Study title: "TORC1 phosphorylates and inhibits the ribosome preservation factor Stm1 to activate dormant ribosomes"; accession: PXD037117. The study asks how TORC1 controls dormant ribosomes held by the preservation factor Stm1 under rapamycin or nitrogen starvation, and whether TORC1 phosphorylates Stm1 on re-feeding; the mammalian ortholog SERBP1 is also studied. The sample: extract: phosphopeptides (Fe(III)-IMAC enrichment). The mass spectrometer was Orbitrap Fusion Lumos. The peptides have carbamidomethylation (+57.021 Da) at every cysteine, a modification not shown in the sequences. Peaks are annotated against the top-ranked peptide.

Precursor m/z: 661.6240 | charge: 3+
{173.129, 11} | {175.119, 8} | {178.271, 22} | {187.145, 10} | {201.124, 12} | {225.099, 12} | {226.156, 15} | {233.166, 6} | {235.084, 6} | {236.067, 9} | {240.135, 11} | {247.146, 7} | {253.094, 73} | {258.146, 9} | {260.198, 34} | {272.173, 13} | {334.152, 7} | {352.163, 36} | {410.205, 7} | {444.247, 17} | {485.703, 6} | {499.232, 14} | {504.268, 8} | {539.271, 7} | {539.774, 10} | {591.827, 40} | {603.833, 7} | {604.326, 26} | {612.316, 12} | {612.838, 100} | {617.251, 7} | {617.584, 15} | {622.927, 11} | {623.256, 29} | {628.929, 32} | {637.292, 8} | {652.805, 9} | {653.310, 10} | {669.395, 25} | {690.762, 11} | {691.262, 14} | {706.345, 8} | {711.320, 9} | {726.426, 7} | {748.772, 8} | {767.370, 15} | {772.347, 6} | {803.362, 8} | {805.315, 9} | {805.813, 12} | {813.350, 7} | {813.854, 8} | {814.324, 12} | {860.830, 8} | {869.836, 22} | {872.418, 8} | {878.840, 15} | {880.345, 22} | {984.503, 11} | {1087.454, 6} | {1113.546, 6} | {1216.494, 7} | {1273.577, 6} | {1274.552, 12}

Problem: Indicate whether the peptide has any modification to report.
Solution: The answer is yes: phosphorylation on S13.

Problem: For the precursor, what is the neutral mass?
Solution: 1981.850 Da, calculated as (m/z − 1.00728) × 3.

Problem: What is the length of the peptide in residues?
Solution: The peptide has 16 residues.

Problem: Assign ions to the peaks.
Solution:
260.198	y2
767.370	y6
253.094	b2
352.163	b3
499.232	b4
612.316	b5
772.347	b6
1087.454	b9
1216.494	b10
444.247	y4-H3PO4
669.395	y6-H3PO4
984.503	y9-H3PO4
1113.546	y10-H3PO4
1273.577	y11-H3PO4
637.292	y11-H3PO4++
235.084	b2-H2O
334.152	b3-H2O
813.350	b14-H3PO4++
225.099	a2
813.854	b14-H3PO4++ isotope

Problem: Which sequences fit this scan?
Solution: DHVFLCEGEEPKS(+79.97)DLK (99%)